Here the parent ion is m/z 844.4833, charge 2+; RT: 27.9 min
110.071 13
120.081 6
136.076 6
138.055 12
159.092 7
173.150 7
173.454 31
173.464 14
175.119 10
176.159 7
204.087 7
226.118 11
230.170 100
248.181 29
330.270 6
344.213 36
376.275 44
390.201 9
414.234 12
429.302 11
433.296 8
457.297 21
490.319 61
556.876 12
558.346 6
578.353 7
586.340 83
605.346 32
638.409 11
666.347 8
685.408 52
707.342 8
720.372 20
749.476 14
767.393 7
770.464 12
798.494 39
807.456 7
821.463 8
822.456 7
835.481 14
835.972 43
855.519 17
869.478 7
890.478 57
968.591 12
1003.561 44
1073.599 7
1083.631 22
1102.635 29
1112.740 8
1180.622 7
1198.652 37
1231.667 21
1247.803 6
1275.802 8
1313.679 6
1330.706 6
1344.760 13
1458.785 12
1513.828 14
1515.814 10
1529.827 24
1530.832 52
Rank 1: [TMT6plex]-NLEVLGLDDNK[TMT6plex]
Conf.: 99%
Intensity explained: 64%; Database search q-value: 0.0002
Labelled peaks: y1 = 376.275, y2 = 490.319, y3 = 605.346, y4 = 720.372, y6 = 890.478, y7 = 1003.561, y8 = 1102.635, y9 = 1231.667, y10 = 1344.760, b1 = 344.213, b2 = 457.297, b3 = 586.340, b4 = 685.408, b5 = 798.494, b6 = 855.519, b7 = 968.591, b8 = 1083.631, b9 = 1198.652, a2 = 429.302, a3 = 558.346, p-H2O^2 = 835.481, p-NH3^2 = 835.972, intact tag = 230.170

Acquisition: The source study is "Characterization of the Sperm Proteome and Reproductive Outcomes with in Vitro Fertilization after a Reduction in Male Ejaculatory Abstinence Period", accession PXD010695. Source species: Homo sapiens. Proteolysis was carried out with trypsin. MS/MS on Orbitrap Fusion, fragmentation by HCD.